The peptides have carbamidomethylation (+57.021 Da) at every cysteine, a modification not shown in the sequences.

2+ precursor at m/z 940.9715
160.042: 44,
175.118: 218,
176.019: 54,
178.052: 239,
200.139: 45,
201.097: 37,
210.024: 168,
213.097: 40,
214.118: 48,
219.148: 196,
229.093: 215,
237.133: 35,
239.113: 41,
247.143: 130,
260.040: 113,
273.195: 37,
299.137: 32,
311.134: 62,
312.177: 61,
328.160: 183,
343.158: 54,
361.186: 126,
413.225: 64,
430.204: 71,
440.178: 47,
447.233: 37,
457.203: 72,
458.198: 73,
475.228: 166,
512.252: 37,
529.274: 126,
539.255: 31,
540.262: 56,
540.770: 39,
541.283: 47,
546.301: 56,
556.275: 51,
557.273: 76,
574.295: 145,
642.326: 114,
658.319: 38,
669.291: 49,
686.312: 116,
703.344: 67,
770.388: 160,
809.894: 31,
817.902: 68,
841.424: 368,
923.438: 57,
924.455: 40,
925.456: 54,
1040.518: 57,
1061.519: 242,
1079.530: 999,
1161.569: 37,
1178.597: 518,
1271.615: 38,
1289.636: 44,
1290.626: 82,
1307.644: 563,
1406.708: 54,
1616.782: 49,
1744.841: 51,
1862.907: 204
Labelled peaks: y1+ (175.118); y2+ (312.177); y3+ (413.225); y4+ (541.283); y5+ (642.326); y6+ (770.388); y7+ (841.424); y9+ (1079.530); y10+ (1178.597); y11+ (1307.644); y12+ (1406.708); y14++ (817.902); b2+ (247.143); b3+ (361.186); b4+ (475.228); b5+ (574.295); b6+ (703.344); b9+ (1040.518); b10++ (556.275); y8-H2O+ (924.455); y9-H2O+ (1061.519); y10-NH3+ (1161.569); y11-H2O+ (1289.636); y11-NH3+ (1290.626); y14-H2O+ (1616.782); b4-NH3+ (458.198); b5-NH3+ (557.273); b6-NH3+ (686.312); b9-NH3++ (512.252); a2+ (219.148); a4+ (447.233); a5+ (546.301); NN-CO internal (201.097); VN internal (214.118); NN internal (229.093); VH internal (237.133); HT internal (239.113); VNN internal (328.160); NVE internal (343.158); NNVE internal (457.203)
Proposed sequence: FVNNVEVHTAQTQTHR
Match confidence: very high, 99%
Theoretical neutral mass: 1879.9289 Da
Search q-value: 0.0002
Peptide ends: one end was not made by the enzyme
Stretches of unproven order: F1-V2, H8-T9

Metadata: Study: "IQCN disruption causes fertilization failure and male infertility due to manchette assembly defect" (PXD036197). The biological source of the sample is Mus musculus. Recorded for this sample: strain: C57BL/6J; material: testis; time: 8 weeks of age; extract: calmodulin immunoprecipitation eluate. The digesting enzyme was trypsin. The experiment used Q Exactive HF as its mass spectrometer. The software merged each recognised isotope cluster into one peak at charge 1.